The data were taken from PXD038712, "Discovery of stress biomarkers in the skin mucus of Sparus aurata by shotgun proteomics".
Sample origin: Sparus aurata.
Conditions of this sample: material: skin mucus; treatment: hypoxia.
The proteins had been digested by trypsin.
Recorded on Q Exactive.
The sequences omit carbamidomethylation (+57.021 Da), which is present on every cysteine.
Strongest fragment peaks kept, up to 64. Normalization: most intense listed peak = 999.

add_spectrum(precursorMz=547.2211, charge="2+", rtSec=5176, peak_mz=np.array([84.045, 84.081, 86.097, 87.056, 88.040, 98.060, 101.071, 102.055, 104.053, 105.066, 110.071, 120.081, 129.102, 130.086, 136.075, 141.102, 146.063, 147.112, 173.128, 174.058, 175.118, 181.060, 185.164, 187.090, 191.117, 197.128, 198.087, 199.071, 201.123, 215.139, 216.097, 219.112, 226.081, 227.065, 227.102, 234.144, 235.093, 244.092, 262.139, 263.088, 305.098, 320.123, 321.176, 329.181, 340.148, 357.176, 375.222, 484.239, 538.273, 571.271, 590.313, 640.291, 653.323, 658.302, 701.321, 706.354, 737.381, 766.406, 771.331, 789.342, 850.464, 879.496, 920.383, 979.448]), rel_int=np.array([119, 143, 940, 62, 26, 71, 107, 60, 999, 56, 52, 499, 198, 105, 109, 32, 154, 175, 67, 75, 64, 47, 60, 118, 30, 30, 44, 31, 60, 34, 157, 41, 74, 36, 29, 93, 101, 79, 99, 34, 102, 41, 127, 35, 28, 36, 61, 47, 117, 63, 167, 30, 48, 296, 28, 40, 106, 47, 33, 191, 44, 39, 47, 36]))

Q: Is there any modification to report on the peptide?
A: Yes. Modification(s): acetylation on the N-terminus.

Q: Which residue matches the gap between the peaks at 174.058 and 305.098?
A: A gap of 131.040 fits methionine (M), residue mass 131.040.

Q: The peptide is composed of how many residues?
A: 9 residues in total.

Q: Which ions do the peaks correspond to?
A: y1 +K at 147.112, y2 +S at 234.144, y3 +S at 321.176, y4 +Y at 484.239, y5 +S at 571.271, y6 +S at 658.302, y7 +M at 789.342, y8 +M at 920.383, b1 +[+42.0106]-M at 174.058, b2 +M at 305.098, y1-H2O at 129.102, y1-NH3 at 130.086, y6-H2O at 640.291, y7-H2O at 771.331, a1 at 146.063, Imm-K-NH3 at 84.081, Imm-M at 104.053, Imm-Y at 136.075

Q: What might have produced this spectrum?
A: [+42.0106]-MMMSSYSSK - 99%
Further peaks fit a co-eluting peptide: QDLFSQLDK [z=2] - b2 at 244.092, y2 at 262.139, b3 at 357.176, y3 at 375.222, y5 at 590.313, y6 at 737.381, y7 at 850.464